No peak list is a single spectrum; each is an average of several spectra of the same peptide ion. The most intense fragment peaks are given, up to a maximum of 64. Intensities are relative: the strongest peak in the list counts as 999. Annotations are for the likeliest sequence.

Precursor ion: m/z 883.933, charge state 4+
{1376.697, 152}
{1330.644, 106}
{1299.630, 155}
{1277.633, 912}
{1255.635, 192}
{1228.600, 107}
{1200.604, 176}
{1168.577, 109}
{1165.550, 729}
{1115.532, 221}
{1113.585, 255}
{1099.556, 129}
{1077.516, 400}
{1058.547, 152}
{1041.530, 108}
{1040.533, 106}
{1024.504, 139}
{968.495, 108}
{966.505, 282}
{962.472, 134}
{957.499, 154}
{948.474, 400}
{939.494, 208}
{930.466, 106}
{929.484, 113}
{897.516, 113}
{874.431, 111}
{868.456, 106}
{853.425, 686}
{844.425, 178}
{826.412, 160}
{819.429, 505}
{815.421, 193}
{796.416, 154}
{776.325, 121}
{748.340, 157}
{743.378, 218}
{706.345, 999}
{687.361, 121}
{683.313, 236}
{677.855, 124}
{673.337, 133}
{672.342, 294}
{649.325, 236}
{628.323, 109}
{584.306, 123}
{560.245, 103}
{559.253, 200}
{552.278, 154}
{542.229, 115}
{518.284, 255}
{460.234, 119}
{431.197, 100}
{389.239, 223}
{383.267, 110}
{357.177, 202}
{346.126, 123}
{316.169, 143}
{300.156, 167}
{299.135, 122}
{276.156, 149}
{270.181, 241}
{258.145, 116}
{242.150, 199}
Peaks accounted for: 552.278 y5, 683.313 y6 +M, 796.416 y7 +L, 853.425 y8 +G, 966.505 y9 +I, 1113.585 y10 +F, 1200.604 y11 +S, 270.181 b3 +GVI, 383.267 b4 +I, 1115.532 b11, 1228.600 b12 +I, 1299.630 b13 +A, 300.156 internal LAD
What it could be:
  GVIIQSGNDAC[Carbamidomethyl]IALADYVAGSQESFIGLMNGYAK (0.90)
Modified residues: carbamidomethylation on C11 | Share of listed intensity explained: 22% | Backbone bonds with an ion: 12 of 33 | Taxon: Escherichia coli | Residues the ladder does not order: G1-I3, Q5-C11, L14-E23, N30-K34

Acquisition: The sample was taken from Escherichia coli. Fragmentation type: HCD.